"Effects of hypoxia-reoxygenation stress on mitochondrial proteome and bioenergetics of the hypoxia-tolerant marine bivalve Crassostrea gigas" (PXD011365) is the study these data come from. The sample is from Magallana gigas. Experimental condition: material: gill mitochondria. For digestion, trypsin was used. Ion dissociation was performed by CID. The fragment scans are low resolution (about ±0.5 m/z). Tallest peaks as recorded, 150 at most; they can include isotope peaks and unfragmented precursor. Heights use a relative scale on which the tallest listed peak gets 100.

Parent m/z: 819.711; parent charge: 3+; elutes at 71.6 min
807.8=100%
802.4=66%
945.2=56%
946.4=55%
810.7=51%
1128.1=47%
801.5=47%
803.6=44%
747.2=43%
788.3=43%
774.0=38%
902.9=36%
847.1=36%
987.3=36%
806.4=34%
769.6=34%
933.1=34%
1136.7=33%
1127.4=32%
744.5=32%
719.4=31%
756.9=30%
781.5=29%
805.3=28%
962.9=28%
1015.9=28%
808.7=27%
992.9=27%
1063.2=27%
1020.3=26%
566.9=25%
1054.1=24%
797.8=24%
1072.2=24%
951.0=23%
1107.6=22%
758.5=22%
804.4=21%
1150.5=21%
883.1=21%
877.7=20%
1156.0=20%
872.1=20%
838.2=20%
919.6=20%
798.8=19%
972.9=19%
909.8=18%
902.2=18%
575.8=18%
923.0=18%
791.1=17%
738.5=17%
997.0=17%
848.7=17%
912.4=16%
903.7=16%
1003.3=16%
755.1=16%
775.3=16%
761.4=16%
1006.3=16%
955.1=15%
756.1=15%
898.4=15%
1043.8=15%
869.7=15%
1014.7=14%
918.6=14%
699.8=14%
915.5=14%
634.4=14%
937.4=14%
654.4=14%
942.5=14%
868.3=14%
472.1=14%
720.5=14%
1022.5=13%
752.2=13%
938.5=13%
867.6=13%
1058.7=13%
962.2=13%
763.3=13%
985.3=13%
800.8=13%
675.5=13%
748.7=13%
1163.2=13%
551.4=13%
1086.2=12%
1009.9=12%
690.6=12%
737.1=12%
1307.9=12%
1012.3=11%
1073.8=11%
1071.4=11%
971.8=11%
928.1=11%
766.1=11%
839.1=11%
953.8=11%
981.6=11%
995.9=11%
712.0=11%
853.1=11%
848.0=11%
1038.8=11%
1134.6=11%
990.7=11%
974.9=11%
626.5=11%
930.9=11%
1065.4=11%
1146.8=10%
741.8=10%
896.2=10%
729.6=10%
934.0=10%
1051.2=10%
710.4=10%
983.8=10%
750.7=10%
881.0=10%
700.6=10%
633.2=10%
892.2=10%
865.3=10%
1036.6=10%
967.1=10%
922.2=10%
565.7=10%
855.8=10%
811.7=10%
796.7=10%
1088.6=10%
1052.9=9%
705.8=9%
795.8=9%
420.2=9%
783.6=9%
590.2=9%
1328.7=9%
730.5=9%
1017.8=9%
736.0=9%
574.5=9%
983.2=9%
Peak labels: 420.2 y4, 675.5 y7 +TGP, 1150.5 y11, 575.8 y11++, 626.5 y12++ +T, 719.4 y14++ +GE, 769.6 y15++ +T, 805.3 y16++ +A, 912.4 y18++ +IT, 1136.7 y21++ +FDW, 747.2 b6, 919.6 b8 +TA, 654.4 b12++, 942.5 b17++, 1063.2 y20++ or b20++
Candidate: NAFDWITATGETPSYQTGPSDAK
How sure: 0.99
Matched intensity: 12% | Backbone bonds with an ion: 11 of 22 | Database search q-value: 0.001 | Residues the ladder does not order: N1-A2, F3-W5, G10-E11, P13-Q16, G18-P19, S20-K23